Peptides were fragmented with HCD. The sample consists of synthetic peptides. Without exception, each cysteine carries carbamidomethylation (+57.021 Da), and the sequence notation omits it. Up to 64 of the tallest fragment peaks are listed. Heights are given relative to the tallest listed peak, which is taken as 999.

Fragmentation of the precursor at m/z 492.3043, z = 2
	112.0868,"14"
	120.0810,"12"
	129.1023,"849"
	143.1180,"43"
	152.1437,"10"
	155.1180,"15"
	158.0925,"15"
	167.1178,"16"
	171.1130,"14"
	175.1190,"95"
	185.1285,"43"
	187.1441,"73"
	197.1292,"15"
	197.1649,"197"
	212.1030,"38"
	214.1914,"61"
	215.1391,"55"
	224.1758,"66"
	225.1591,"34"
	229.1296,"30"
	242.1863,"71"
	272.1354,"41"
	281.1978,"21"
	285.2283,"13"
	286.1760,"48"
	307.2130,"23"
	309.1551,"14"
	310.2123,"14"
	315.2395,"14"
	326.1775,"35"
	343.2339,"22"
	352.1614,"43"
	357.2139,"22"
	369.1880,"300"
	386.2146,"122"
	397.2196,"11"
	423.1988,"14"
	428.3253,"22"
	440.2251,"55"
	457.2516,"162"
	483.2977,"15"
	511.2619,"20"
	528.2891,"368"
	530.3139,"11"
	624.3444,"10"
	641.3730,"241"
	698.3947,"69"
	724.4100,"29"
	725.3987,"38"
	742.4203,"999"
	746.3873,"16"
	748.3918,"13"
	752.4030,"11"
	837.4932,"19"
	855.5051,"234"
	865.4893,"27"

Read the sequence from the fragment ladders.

Charge 2+ and m/z 492.3043 put the neutral mass of the precursor at 982.594 Da.

The y ions, taken from the C-terminus, build up from water plus a proton (19.018):
y1 175.1190: +156.1012 = R
y3 386.2146: +211.0956 = possibly N + P
y4 457.2516: +71.0370 = A
y5 528.2891: +71.0375 = A
y6 641.3730: +113.0839 = L/I
y7 742.4203: +101.0473 = T
y8 855.5051: +113.0848 = L/I
Subtracting the last y ion from MH+: 128.10 = K

The b-ion series, read from the N-terminus, with a start of 1.007 (one proton):
b2 242.1863: +241.1790 = possibly K + L/I
b3 343.2339: +101.0476 = T

Partial sequence: KLTLAA<211.0956>R. L stands for leucine or isoleucine, which have the same mass.

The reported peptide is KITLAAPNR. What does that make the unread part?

PN weighs 211.096, for the gap of 211.0956.
Peptide mass: 982.592 Da (calculated).

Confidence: firm
What each peak is:
- 112.0868: imm R-NH3
- 158.0925: y1-NH3
- 175.1190: y1
- 185.1285: int LA
- 187.1441: int IT-CO
- 197.1292: int IT-H2O
- 212.1030: int PN
- 214.1914: a2
- 215.1391: int IT
- 224.1758: b2-H2O
- 225.1591: b2-NH3
- 229.1296: y4^2
- 242.1863: b2
- 272.1354: y2-NH3
- 286.1760: int TLA
- 315.2395: a3
- 343.2339: b3
- 357.2139: int TLAA
- 369.1880: y3-NH3
- 386.2146: y3
- 440.2251: y4-NH3
- 457.2516: y4
- 483.2977: precursor-H2O^2
- 511.2619: y5-NH3
- 528.2891: y5
- 624.3444: y6-NH3
- 641.3730: y6
- 724.4100: y7-H2O
- 725.3987: y7-NH3
- 742.4203: y7
- 837.4932: y8-H2O
- 855.5051: y8